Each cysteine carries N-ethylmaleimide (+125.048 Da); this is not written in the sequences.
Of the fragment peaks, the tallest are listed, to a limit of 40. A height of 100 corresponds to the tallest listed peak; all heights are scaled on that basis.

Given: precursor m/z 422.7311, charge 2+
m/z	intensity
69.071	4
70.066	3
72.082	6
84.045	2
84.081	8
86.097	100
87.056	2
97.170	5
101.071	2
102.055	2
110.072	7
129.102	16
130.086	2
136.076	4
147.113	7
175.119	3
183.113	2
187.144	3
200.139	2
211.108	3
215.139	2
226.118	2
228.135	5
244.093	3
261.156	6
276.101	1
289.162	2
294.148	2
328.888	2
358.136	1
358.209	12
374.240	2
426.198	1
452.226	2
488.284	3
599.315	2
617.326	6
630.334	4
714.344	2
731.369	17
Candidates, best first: {"INENINK": "99%"}
Modifications: none; Chemical formula: C35H61N11O13; Calculated monoisotopic mass: 843.4450 Da; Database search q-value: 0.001; From protein: Protein DEK (Dek, Q8T0D3); Organism: Drosophila melanogaster; Precursor neutral mass: 843.448 Da; Residues whose order the peaks leave open: none
Marked peaks: L/I immonium = 86.097, y6 = 731.369, y1-H2O = 129.102, K-NH3 immonium = 84.081, y1 = 147.113, y2 = 261.156, y5 = 617.326, b2 = 228.135, internal NE = 244.093, b2-NH3 = 211.108, y4 = 488.284, y6-NH3 = 714.344, N immonium = 87.056, E immonium = 102.055, y1-NH3 = 130.086, E-H2O immonium = 84.045, y3 = 374.240, a2 = 200.139, y5-H2O = 599.315, internal NEN = 358.136

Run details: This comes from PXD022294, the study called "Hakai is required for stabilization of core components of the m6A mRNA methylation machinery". In terms of species, the sample is from Drosophila melanogaster. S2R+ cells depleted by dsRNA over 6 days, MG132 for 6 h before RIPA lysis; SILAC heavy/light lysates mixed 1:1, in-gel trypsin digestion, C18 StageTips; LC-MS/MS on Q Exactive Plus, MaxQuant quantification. Sample conditions: strain: S2R+; material: cells; genotype: control knockdown (lacZ dsRNA). The proteins underwent trypsin digestion. MS instrument: Q Exactive Plus | fragmentation: HCD.